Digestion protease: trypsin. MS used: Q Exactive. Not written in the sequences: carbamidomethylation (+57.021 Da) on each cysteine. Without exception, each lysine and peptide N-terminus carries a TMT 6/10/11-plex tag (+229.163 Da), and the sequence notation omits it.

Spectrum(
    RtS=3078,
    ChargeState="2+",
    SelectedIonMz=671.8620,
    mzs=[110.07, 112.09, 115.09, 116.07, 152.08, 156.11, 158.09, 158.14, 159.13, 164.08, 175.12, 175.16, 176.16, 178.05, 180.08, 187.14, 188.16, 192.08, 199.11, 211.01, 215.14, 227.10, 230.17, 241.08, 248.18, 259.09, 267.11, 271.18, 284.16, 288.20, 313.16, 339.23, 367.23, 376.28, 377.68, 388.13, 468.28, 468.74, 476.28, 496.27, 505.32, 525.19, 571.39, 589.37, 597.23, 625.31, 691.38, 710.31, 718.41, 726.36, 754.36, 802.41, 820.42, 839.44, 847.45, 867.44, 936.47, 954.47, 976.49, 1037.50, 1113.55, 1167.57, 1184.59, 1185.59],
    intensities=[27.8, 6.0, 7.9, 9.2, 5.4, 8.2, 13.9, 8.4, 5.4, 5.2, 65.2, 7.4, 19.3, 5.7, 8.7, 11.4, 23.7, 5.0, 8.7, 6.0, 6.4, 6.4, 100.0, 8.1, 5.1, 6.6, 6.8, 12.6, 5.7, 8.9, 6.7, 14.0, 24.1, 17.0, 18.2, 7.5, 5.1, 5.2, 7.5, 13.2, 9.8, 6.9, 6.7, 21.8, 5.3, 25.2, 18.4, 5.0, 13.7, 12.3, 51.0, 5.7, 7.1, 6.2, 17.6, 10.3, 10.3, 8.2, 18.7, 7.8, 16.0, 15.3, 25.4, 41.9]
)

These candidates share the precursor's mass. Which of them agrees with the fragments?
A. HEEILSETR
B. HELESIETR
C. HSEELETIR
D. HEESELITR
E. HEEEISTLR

E, that is, HEEEISTLR.

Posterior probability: 0.99
Annotation: {"imm H": 110.07, "imm R-NH3": 112.09, "y1-NH3+": 158.09, "y1+": 175.12, "int. TL-CO": 187.14, "int. TL": 215.14, "cleaved tag": 230.17, "int. EE-H2O": 241.08, "int. EE": 259.09, "y2-NH3+": 271.18, "y2+": 288.20, "a1+": 339.23, "b1+": 367.23, "b4++": 377.68, "int. EEE": 388.13, "a2+": 468.28, "b6-H2O++": 468.74, "y4+": 476.28, "b2+": 496.27, "y5+": 589.37, "b3+": 625.31, "y6+": 718.41, "a4+": 726.36, "b4+": 754.36, "a5+": 839.44, "y7+": 847.45, "b5+": 867.44, "b6-H2O+": 936.47, "b6+": 954.47, "y8+": 976.49, "b7-H2O+": 1037.50}